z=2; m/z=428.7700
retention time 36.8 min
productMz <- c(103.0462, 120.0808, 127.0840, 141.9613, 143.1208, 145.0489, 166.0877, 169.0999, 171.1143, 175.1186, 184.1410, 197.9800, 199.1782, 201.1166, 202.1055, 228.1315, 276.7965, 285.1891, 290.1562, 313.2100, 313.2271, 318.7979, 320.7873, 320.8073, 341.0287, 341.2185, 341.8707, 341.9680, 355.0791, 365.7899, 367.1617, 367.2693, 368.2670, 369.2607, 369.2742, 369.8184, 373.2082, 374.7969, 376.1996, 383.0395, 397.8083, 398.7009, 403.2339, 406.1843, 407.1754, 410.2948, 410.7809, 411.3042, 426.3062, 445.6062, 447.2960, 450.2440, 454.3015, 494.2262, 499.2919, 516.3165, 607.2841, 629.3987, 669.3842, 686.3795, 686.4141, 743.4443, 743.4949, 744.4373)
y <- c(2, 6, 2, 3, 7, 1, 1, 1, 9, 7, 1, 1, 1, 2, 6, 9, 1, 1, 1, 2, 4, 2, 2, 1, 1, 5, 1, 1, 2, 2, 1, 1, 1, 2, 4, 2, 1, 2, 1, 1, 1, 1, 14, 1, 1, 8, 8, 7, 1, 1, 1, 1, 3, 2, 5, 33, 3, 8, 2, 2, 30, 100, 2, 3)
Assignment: LGGLLLDR
ID confidence: 0.99
Theoretical neutral mass: 855.5178 Da; Error: +8.9 ppm; Bond coverage: 6 of 7; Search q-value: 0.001; Neutral mass: 855.525 Da; Order taken from the database: L6-D7
Fragment ions:
143.1208 → a2
171.1143 → b2
175.1186 → y1
228.1315 → b3
313.2271 → a4
341.2185 → b4
403.2339 → y3
426.3062 → a5
454.3015 → b5
499.2919 → y4-NH3
516.3165 → y4
629.3987 → y5
669.3842 → y6-NH3
686.4141 → y6
743.4443 → y7
744.4373 → y7 isotope

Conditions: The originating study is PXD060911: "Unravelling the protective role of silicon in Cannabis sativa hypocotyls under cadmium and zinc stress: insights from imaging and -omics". The sample under study is from Cannabis sativa. About 50 mg hypocotyl lysed (PreOmics iST), homogenized, sequentially extracted into 3 cell wall protein fractions, Bradford quantified, 50 µg digested (iST); nanoLC (Eksigent NanoLC-425) coupled to TripleTOF 6600+. The protease here was trypsin. For these measurements the instrument was TripleTOF 6600 and fragmentation was done by CID.